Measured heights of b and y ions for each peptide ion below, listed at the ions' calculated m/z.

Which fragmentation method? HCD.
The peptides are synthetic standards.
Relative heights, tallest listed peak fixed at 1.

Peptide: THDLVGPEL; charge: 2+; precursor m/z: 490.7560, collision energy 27
- 132.102|0.41 = y1
- 239.114|0.08 = b2
- 261.145|0.03 = y2
- 312.161|0.02 = b6++
- 354.141|0.13 = b3
- 358.197|0.19 = y3
- 360.687|0.12 = b7++
- 415.219|0.23 = y4
- 425.209|0.06 = b8++
- 467.225|0.30 = b4
- 514.287|0.03 = y5
- 566.293|0.72 = b5
- 623.315|1.00 = b6
- 720.367|0.04 = b7
- 849.410|0.62 = b8

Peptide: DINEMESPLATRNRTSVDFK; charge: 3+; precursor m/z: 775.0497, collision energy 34
- 147.113|0.98 = y1
- 229.118|0.61 = b2
- 294.181|0.74 = y2
- 343.161|0.30 = b3
- 409.208|0.09 = y3
- 472.204|0.21 = b4
- 752.915|0.24 = y13++
- 796.431|0.77 = y14++
- 852.457|0.30 = y7
- 860.952|0.82 = y15++
- 926.473|1.00 = y16++
- 957.971|0.15 = b17++
- 990.994|0.50 = y17++
- 1015.484|0.38 = b18++
- 1048.016|0.89 = y18++

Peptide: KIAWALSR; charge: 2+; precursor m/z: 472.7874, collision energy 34
- 175.119|0.06 = y1
- 242.186|0.06 = b2
- 262.151|0.02 = y2
- 313.223|0.03 = b3
- 375.235|0.05 = y3
- 446.272|0.15 = y4
- 632.352|0.24 = y5
- 703.389|1.00 = y6
- 816.473|0.33 = y7

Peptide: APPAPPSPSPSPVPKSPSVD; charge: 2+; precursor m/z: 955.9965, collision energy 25
- 169.097|0.12 = b2
- 266.150|0.14 = b3
- 337.187|0.31 = b4
- 417.198|0.13 = y4
- 434.240|0.05 = b5
- 504.230|0.06 = y5
- 618.325|0.05 = b7
- 729.378|0.21 = y7
- 747.901|0.04 = b16++
- 787.907|1.00 = y16++
- 802.409|0.02 = b9
- 839.944|0.02 = b18++
- 871.952|0.17 = y18++
- 889.478|0.06 = b19++
- 920.478|0.34 = y19++
- 925.499|0.03 = y9
- 986.494|0.02 = b11
- 1109.584|0.03 = y11
- 1182.615|0.17 = b13
- 1293.668|0.06 = y13
- 1380.701|0.01 = y14
- 1407.763|0.03 = b15
- 1477.753|0.04 = y15
- 1494.795|0.03 = b16
- 1574.806|0.20 = y16
- 1645.843|0.01 = y17
- 1742.896|0.08 = y18

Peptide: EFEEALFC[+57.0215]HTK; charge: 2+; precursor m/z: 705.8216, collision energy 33
- 147.113|0.35 = y1
- 248.160|0.17 = y2
- 277.118|0.52 = b2
- 385.219|0.35 = y3
- 406.161|0.22 = b3
- 438.723|0.06 = y7++
- 503.245|0.12 = y8++
- 535.203|0.06 = b4
- 545.250|0.54 = y4
- 567.766|0.05 = y9++
- 606.241|0.09 = b5
- 692.318|1.00 = y5
- 805.403|0.71 = y6
- 876.440|0.72 = y7
- 1005.482|0.49 = y8
- 1134.525|0.47 = y9
- 1281.593|0.07 = y10

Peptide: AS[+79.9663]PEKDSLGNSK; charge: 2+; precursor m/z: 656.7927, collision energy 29
- 147.113|0.10 = y1
- 234.145|0.16 = y2
- 239.043|0.04 = b2
- 348.188|0.05 = y3
- 405.209|0.16 = y4
- 424.727|0.03 = y8++
- 518.293|0.05 = y5
- 537.775|1.00 = y10++
- 605.325|0.22 = y6
- 621.274|0.04 = y11++
- 720.352|0.32 = y7
- 848.447|0.22 = y8
- 977.490|0.12 = y9
- 1074.543|0.07 = y10

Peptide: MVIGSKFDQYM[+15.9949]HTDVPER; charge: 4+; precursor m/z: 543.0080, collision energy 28
- 175.119|0.03 = y1
- 231.116|0.20 = b2
- 401.214|0.05 = y3
- 427.212|0.02 = y7++
- 500.283|0.05 = y4
- 500.729|0.02 = y8++
- 561.259|0.01 = y13+++
- 582.261|0.03 = y9++
- 590.273|0.03 = b15+++
- 609.277|0.31 = y15+++
- 615.310|0.05 = y5
- 646.290|0.03 = y10++
- 646.972|1.00 = y16+++
- 679.995|0.21 = y17+++
- 703.804|0.03 = y11++
- 716.357|0.07 = y6
- 777.338|0.08 = y12++
- 841.386|0.02 = y13++
- 853.416|0.03 = y7
- 884.905|0.01 = b15++
- 913.412|0.05 = y15++